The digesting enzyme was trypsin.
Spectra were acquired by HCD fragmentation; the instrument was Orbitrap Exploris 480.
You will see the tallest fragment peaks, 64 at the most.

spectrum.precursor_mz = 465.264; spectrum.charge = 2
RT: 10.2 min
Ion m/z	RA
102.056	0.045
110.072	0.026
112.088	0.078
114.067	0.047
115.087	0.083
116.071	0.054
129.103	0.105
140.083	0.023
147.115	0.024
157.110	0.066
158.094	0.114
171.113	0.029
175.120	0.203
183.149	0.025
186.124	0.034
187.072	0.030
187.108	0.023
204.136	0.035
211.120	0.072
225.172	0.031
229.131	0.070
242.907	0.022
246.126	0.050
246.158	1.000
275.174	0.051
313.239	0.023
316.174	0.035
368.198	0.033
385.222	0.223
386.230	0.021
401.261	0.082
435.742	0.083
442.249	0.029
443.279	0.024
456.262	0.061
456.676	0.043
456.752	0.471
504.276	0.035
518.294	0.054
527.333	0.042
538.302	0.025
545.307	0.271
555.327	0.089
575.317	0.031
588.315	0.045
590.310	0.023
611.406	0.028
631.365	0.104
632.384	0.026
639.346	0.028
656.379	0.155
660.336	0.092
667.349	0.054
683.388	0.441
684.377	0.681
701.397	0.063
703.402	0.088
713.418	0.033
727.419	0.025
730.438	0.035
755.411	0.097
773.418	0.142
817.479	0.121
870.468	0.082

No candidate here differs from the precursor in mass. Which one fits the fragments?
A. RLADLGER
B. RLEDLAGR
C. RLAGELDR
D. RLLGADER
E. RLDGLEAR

(E)
b and y ions matched to peaks: 5 for A, 4 for B, 4 for C, 4 for D and 10 for E.

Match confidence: near certain, 99%
Fragment matches: y2+ = 246.16, b6+ = 684.38, p-NH3++ = 456.75, y5+ = 545.31, b3+ = 385.22, y1+ = 175.12, a6+ = 656.38, y7+ = 773.42, y1-NH3+ = 158.09, b7+ = 755.41, y6+ = 660.34, b5+ = 555.33, immonium R-NH3 = 112.09, y2-NH3+ = 229.13, y1-H2O+ = 157.11, p-H2O++ = 456.26, b6-NH3+ = 667.35, immonium E = 102.06, a5+ = 527.33, b3-NH3+ = 368.20, GL internal = 171.11, b4+ = 442.25, b5-NH3+ = 538.30, a7+ = 727.42